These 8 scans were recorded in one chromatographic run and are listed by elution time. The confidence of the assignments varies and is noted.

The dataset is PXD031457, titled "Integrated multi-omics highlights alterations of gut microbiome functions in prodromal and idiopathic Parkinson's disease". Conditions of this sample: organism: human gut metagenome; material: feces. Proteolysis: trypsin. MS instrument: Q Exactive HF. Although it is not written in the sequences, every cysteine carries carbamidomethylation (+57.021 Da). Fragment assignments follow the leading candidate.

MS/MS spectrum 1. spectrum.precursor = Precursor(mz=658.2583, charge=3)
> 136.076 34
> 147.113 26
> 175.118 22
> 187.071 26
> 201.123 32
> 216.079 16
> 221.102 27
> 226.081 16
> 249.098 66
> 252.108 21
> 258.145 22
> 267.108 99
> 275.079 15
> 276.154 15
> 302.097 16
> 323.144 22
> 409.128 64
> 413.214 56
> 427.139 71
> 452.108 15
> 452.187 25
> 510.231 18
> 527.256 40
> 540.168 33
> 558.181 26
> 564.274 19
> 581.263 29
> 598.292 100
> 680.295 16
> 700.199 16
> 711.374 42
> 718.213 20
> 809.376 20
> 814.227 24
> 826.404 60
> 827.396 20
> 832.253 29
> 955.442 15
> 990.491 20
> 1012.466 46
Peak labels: y1 at 147.11; int EG at 187.07; b2-H2O at 249.10; int NH at 252.11; y2-H2O at 258.15; b2 at 267.11; int CN at 275.08; y2 at 276.15; int GED at 302.10; int ANH at 323.14; b3-H2O at 409.13; y3 at 413.21; b3 at 427.14; int CMC at 452.11; int ANHE at 452.19; y4-NH3 at 510.23; y4 at 527.26; b4-H2O at 540.17; b4 at 558.18; y5-NH3 at 581.26; y5 at 598.29; b5-H2O at 700.20; y6 at 711.37; b5 at 718.21; y7-NH3 at 809.38; y7 at 826.40; b6 at 832.25; y8 at 955.44; y9 at 1012.47
Candidate: EHCMCNEGEDIANHEK
Reliability: very strong
Other possibilities: nothing close
PTMs: only the fixed ones | Chemical formula: C76H117N25O31S3 | Intensity explained: 81% | Residues the ladder does not order: E1-H2

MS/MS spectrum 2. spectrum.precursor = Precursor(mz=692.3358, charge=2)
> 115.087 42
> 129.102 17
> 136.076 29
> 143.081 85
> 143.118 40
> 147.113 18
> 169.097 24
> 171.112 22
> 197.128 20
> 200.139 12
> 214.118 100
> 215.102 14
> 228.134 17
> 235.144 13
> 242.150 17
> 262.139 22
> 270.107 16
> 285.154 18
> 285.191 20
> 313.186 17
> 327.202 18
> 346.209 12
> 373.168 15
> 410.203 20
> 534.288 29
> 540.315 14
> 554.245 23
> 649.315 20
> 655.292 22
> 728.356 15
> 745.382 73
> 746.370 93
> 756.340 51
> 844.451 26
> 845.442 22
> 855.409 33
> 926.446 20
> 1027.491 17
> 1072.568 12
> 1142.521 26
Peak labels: a2 at 115.09; y1-H2O at 129.10; immonium Y at 136.08; b2 at 143.08; y1 at 147.11; b3 at 242.15; y2 at 262.14; y3-H2O at 373.17; y4 at 554.25; y5 at 655.29; y6 at 756.34; y7 at 855.41; y8 at 926.45; y9 at 1027.49; y10 at 1142.52
Candidate: AAVDTAVTTYEDK
Reliability: very strong
Other possibilities: nothing close
PTMs: none | Chemical formula: C59H94N14O24 | Intensity explained: 39% | Residues the ladder does not order: Y10-E11
Another precursor seems to contribute: AAAVNIVPNSTGAAK (2+, m/z 692.38): b3 at 214.12; b4 at 313.19; y4 at 346.21; y6 at 534.29; b6 at 540.32; y8 at 745.38; y9 at 844.45

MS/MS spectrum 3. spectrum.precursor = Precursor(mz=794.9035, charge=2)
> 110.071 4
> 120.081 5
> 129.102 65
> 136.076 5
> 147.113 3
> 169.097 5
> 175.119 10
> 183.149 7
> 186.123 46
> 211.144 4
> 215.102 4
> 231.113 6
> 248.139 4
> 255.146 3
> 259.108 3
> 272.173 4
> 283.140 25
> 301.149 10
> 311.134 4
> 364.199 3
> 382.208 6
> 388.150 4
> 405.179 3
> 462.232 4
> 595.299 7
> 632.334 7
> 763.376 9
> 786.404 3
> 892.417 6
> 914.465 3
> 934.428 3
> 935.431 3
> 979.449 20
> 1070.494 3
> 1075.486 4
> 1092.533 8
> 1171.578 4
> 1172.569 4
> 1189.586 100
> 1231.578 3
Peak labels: y1 at 175.12; int PL-CO at 183.15; int GK at 186.12; int PL at 211.14; b2 at 215.10; int DGK at 301.15; b4-H2O at 382.21; y4 at 462.23; y11 2+ at 595.30; y6 at 632.33; y7 at 763.38; y8 at 892.42; y9 at 979.45; y10 at 1092.53; y11-H2O at 1171.58; y11-NH3 at 1172.57; y11 at 1189.59
Candidate: VDGKPLSEMGLSAER
Reliability: very strong
Other possibilities: nothing close
PTMs: none | Chemical formula: C66H113N19O24S | Intensity explained: 60% | Residues the ladder does not order: V1-D2, G3-K4, G10-L11, S12-E14

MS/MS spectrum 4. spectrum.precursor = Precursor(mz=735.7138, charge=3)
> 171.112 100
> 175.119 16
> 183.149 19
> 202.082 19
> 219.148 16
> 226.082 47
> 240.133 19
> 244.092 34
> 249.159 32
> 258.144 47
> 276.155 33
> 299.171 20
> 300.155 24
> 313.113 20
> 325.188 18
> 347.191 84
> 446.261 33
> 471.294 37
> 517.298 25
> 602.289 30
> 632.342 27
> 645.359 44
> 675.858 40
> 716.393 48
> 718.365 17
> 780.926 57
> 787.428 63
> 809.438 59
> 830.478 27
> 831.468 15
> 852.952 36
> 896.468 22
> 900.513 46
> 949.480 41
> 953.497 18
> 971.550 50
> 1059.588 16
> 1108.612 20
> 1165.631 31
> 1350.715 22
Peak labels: b2 at 171.11; int NS at 202.08; int EN-H2O at 226.08; int EN at 244.09; y2-H2O at 258.14; y2 at 276.16; int LGQ at 299.17; b3 at 300.16; int GPLG at 325.19; y3 at 347.19; y4 at 446.26; y5 at 517.30; y7 at 645.36; y15 2+ at 675.86; y8 at 716.39; y17 2+ at 780.93; y9 at 787.43; y18 2+ at 809.44; y19 2+ at 852.95; y20 2+ at 896.47; y10 at 900.51; y21 2+ at 953.50; y11 at 971.55; y12 at 1108.61; y13 at 1165.63; y15 at 1350.72
Candidate: GIENSSGPLGQGHALAAGAAVAEK
Reliability: weak
Other possibilities: GIENSSGPLGQGHAIAAGAAVAEK - weak

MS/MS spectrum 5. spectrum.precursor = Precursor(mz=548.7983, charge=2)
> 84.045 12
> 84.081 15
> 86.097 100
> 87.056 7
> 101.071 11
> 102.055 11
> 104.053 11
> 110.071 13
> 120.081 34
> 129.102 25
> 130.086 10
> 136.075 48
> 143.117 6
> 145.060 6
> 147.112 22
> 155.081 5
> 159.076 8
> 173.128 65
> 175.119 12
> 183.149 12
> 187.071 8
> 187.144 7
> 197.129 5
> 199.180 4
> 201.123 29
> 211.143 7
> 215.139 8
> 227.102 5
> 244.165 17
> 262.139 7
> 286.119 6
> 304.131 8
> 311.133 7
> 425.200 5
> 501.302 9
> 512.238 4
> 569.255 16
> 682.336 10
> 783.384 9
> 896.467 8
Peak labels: immonium K-NH3 at 84.08; immonium L/I at 86.10; y1-H2O at 129.10; y1-NH3 at 130.09; immonium Y at 136.08; int GS at 145.06; y1 at 147.11; a2 at 173.13; int LT-CO at 187.14; int LT-H2O at 197.13; b2 at 201.12; int LT at 215.14; y2 at 262.14; y3 at 425.20; y4 at 512.24; y5 at 569.26; y6 at 682.34; y7 at 783.38; y8 at 896.47
Candidate: SILTLGSYDK
Reliability: very strong
Other possibilities: nothing close
PTMs: none | Chemical formula: C49H81N11O17 | Intensity explained: 65% | Residues the ladder does not order: S1-I2

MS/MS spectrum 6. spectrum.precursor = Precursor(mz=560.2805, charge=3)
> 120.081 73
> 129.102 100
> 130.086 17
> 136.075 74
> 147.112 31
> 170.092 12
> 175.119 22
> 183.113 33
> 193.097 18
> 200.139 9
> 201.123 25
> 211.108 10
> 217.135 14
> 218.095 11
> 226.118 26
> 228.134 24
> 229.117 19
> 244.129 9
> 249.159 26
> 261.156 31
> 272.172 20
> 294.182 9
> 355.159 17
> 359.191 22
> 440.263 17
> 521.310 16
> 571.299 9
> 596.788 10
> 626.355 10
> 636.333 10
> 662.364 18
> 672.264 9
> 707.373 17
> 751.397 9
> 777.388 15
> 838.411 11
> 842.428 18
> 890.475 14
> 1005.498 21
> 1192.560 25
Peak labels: immonium F at 120.08; y1-H2O at 129.10; y1-NH3 at 130.09; y1 at 147.11; a2 at 200.14; b2-NH3 at 211.11; b2 at 228.13; y2-NH3 at 244.13; y2 at 261.16; int PQE at 355.16; y4 at 521.31; y10 2+ at 596.79; y5 at 636.33; int PQEMAD at 672.26; y6 at 707.37; y7 at 838.41; y10 at 1192.56
Candidate: LNMKPQEMADFLNK
Reliability: very strong
Other possibilities: nothing close
PTMs: none | Chemical formula: C73H119N19O22S2 | Intensity explained: 48% | Residues the ladder does not order: L1-N2, M3-K4, P5-E7, F11-L12

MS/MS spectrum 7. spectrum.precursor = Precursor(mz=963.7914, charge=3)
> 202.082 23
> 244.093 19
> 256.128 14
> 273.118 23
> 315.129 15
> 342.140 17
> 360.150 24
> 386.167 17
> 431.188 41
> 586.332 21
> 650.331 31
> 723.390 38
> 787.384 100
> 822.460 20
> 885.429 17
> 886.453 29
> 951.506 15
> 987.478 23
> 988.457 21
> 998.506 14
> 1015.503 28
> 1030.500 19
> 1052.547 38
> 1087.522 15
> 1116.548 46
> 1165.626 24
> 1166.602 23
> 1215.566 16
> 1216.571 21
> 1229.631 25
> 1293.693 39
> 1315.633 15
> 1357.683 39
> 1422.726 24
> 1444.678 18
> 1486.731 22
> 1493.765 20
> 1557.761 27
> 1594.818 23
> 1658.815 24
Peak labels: int SN at 202.08; int QD at 244.09; int SNA at 273.12; int AQD at 315.13; b4-H2O at 342.14; b4 at 360.15; b5 at 431.19; y5-CH4SO at 586.33; y5 at 650.33; y6-CH4SO at 723.39; y6 at 787.38; y7-CH4SO at 822.46; y16-NH3 2+ at 885.43; y7 at 886.45; y19-CH4SO 2+ at 998.51; y8 at 1015.50; y19 2+ at 1030.50; y9-CH4SO at 1052.55; y9 at 1116.55; y10-CH4SO at 1165.63; y10 at 1229.63; y12-CH4SO at 1293.69; y12 at 1357.68; y13-CH4SO at 1422.73; y13 at 1486.73; y14-CH4SO at 1493.77; y14 at 1557.76; y15-CH4SO at 1594.82; y15 at 1658.82
Candidate: ASSNAQDGVSSVQTAEGALTEVHSM[+15.9949]LQR
Reliability: strong
Other possibilities: nothing close
PTMs: oxidation on M25 | Chemical formula: C116H193N37O47S | Intensity explained: 81% | Residues the ladder does not order: A1-N4, Q6-V9, S10-Q13, G17-A18, S24-R28

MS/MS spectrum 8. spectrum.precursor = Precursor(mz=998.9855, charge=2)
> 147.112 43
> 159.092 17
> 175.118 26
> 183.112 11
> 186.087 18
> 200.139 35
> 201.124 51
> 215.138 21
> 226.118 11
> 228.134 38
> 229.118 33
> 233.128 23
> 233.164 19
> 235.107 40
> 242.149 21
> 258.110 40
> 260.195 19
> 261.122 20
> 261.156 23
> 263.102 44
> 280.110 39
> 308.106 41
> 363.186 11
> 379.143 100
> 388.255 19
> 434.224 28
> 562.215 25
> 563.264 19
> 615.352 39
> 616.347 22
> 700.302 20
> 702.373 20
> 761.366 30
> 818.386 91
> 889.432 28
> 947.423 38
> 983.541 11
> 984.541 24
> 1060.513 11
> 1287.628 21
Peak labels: y1 at 147.11; int LAG at 242.15; int AEG at 258.11; y2 at 260.20; a2 at 280.11; b2 at 308.11; b3 at 379.14; y4 at 388.26; y13 at 1287.63
Candidate: CFAFLAGHESFAAAEGAIK
Reliability: strong
Other possibilities: nothing close
PTMs: only the fixed ones | Chemical formula: C91H133N23O26S | Intensity explained: 29% | Residues the ladder does not order: C1-F2, F4-A6, G7-E15, G16-A17